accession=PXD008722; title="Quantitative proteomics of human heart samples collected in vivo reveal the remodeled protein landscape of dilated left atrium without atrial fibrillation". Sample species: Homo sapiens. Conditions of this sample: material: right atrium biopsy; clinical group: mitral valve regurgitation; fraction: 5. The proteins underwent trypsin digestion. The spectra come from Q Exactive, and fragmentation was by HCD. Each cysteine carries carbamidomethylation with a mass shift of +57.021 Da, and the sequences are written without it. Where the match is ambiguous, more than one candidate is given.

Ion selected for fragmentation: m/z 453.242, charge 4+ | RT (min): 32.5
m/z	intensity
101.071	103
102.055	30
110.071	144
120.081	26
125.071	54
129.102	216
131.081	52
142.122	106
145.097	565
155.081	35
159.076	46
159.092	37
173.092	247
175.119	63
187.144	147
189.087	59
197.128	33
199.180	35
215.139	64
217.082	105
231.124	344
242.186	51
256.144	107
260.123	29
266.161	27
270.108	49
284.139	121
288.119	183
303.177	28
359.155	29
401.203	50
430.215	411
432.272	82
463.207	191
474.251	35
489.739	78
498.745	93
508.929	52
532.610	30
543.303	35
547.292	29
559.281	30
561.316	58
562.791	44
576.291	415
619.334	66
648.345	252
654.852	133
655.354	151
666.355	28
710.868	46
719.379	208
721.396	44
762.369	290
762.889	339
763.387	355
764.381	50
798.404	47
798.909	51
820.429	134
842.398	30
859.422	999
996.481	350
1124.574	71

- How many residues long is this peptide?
  Residue count: 15.

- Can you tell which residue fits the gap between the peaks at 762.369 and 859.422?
  The spacing comes out at 97.053. That corresponds to proline (P), residue mass 97.053.

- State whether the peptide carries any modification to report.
  No, none.

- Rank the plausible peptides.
  ITASEALKHPWICQR (almost certain, 99%)

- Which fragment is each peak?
  * 175.119 = y1+
* 303.177 = y2+
* 463.207 = y3+
* 576.291 = y4+
* 762.369 = y5+
* 859.422 = y6+
* 430.215 = y6++
* 996.481 = y7+
* 498.745 = y7++
* 1124.574 = y8+
* 562.791 = y8++
* 619.334 = y9++
* 654.852 = y10++
* 719.379 = y11++
* 762.889 = y12++
* 508.929 = y12+++
* 798.404 = y13++
* 532.610 = y13+++
* 215.139 = b2+
* 842.398 = y6-NH3+
* 197.128 = b2-H2O+
* 187.144 = a2+
* 131.081 = int. AS-CO
* 145.097 = int. TA-CO
* 155.081 = int. TA-H2O
* 159.076 = int. AS
* 173.092 = int. TA
* 189.087 = int. SE-CO
* 217.082 = int. SE
* 242.186 = int. LK
* 256.144 = int. PW-CO
* 260.123 = int. TAS
* 266.161 = int. KH
* 270.108 = int. ASE-H2O
* 284.139 = int. PW
* 288.119 = int. ASE
* 359.155 = int. ASEA
* 401.203 = int. SEAL
* 101.071 = imm. Q
* 102.055 = imm. E
* 110.071 = imm. H
* 159.092 = imm. W
* 655.354 = y10++ M+1
* 763.387 = y12++ M+1
* 798.909 = y13++ M+1